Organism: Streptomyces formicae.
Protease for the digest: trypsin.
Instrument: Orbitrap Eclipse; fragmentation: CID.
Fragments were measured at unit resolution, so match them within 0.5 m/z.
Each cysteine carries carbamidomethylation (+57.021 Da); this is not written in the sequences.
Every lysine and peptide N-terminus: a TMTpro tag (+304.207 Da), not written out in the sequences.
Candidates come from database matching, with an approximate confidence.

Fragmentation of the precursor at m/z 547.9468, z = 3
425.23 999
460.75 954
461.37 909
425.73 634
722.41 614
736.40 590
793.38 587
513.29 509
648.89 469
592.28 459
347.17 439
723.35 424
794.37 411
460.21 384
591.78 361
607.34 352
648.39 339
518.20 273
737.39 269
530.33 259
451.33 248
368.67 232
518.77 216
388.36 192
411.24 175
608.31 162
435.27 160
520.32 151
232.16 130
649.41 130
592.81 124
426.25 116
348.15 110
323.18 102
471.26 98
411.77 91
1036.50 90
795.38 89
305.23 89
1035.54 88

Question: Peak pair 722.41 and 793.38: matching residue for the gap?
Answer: The gap comes to 70.97. The residue that fits is alanine (A), residue mass 71.04.

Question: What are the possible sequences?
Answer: AACEIADFLDGR
How sure: confident
Also possible: -

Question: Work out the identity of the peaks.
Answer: 232.16 y2; 347.17 y3; 368.67 b4 2+; 388.36 y7-H2O 2+; 460.21 y4; 460.75 b6 2+; 518.20 y9 2+ or b7 2+; 592.28 b8 2+; 607.34 y5 or b3; 648.39 b9 2+; 722.41 y6; 736.40 b4; 737.39 b4 M+1; 793.38 y7; 1035.54 y9 or b7

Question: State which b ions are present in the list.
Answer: b4, b6, b8 and b9.

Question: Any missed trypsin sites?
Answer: No missed cleavages.

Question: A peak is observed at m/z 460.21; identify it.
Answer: At m/z 460.21 the ion is y4, which denotes the last 4 residues (LDGR), charge 1+.